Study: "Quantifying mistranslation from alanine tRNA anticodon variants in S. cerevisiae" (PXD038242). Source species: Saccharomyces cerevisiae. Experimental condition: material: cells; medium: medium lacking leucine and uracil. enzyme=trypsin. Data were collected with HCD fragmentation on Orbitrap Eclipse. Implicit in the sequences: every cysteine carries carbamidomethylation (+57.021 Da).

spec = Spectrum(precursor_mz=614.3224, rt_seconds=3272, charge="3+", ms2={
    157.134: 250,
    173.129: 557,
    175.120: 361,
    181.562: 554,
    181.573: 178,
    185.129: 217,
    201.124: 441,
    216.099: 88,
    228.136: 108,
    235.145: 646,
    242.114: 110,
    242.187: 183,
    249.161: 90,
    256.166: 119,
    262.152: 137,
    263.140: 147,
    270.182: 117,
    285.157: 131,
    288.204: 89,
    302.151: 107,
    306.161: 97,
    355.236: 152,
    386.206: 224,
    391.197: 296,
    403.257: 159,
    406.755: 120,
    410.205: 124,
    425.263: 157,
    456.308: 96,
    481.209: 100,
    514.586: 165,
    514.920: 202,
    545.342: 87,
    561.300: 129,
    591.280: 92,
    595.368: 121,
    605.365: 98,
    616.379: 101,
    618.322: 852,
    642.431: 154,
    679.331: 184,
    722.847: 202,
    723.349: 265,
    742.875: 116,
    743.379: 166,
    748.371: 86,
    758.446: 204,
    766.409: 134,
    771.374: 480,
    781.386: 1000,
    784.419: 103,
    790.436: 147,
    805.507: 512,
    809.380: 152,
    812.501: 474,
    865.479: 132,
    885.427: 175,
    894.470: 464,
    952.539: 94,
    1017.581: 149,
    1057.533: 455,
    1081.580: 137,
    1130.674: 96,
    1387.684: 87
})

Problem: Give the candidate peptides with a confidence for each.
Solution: ALATPGSSVYLYGK[+42.0106]ESR - 99%

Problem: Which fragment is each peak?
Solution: a(2)+ 157.134; y(1)+ 175.120; b(2)+ 185.129; int. PGS 242.114; b(3)+ 256.166; y(2)+ 262.152; y(3)+ 391.197; y(4)+ 561.300; int. PGSSVY 591.280; y(5)+ 618.322; y(13)++ 742.875; y(13)++ isotope 743.379; b(9)-H2O+ 766.409; y(6)+ 781.386; b(9)+ 784.419; y(7)+ 894.470; y(8)+ 1057.533; y(12)+ 1387.684

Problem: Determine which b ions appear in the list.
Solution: b2, b3 and b9.